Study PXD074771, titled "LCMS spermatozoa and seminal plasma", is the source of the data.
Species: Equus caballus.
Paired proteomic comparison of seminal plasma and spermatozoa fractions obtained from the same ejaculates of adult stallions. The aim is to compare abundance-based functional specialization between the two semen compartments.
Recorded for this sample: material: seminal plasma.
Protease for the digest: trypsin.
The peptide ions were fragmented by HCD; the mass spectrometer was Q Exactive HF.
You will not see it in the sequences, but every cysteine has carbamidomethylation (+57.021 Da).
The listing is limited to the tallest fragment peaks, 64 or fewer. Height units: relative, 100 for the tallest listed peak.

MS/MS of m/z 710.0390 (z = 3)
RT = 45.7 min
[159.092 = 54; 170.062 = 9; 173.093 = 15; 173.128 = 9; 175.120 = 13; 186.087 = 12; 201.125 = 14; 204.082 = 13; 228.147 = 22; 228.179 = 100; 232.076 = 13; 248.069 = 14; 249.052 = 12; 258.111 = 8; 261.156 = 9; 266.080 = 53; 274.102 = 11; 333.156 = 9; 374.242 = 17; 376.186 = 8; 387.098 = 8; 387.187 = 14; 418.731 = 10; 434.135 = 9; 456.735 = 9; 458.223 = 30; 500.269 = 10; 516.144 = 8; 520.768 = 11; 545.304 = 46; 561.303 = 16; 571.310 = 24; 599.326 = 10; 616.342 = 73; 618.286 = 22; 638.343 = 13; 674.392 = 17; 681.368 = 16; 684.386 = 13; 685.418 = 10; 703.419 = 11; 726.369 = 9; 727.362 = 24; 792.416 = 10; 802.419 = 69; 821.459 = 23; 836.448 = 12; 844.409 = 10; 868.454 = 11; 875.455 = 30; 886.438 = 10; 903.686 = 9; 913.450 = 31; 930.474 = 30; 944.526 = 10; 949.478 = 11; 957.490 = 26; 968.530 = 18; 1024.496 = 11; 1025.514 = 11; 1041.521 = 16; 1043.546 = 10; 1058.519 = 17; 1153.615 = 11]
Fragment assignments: 374.242 [y3 +NIK]; 545.304 [y5 +GN]; 616.342 [y6 +A]; 802.419 [y7 +W]; 930.474 [y8 +Q]; 1058.519 [y9 +Q]; 201.125 [b2 +LS]; 458.223 [b4 +QE]; 571.310 [b5 +I]; 684.386 [b6 +L]; 886.438 [b8 +SD]; 957.490 [b9 +A]; 599.326 [y6-NH3]; 913.450 [y8-NH3]; 1041.521 [y9-NH3]; 868.454 [b8-H2O]; 173.128 [a2]; 274.102 [int. SDA]; 387.187 [int. LSDA]; 159.092 [imm(W)]
What it could be:
- LSQEILSDALQQWAGNNIK (confidence 99%)
Mods: none
Chemical formula: C93H150N26O31
Calculated monoisotopic mass: 2127.0960 Da
Matched intensity: 43%
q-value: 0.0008
Species: Equus caballus
Neutral mass: 2127.095 Da
Residues the ladder does not order: L1-S2, Q3-E4, S7-D8, G15-N16, N17-K19